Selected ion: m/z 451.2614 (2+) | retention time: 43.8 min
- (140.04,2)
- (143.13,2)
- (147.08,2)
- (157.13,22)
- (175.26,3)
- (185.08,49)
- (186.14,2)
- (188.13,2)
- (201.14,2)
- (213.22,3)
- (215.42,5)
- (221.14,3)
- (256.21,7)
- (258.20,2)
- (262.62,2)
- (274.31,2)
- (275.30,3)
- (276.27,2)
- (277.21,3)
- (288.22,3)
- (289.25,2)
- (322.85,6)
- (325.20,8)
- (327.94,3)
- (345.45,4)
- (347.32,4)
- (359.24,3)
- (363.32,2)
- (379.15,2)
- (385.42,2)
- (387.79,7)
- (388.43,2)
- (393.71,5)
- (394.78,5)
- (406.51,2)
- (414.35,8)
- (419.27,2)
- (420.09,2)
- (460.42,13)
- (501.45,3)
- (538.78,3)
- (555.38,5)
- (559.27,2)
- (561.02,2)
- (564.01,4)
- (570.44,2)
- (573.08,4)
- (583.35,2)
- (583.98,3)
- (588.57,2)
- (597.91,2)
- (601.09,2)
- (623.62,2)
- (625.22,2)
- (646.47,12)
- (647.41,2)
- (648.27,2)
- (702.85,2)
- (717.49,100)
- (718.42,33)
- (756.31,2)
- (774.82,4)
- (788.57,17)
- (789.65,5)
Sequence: LAAWLAEK (99%)
Theoretical neutral mass: 900.5069 Da | Precursor error: +1.5 ppm | Bonds covered: 5 of 7 | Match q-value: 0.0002 | Residues whose order the peaks leave open: A6-K8
Peaks accounted for:
- 347.32: y3
- 460.42: y4
- 646.47: y5
- 717.49: y6
- 788.57: y7
- 185.08: b2
- 256.21: b3
- 555.38: b5
- 258.20: y2-H2O
- 157.13: a2
- 414.35: a4
- 647.41: y5 isotope
- 718.42: y6 isotope
- 789.65: y7 isotope

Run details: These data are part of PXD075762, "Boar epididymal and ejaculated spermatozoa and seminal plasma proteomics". Sample species: Sus scrofa domesticus. Proteins were proteolysed with trypsin. Instrument = LTQ Orbitrap Velos; fragmentation = CID. Expect fragment mass errors of up to 0.5 m/z.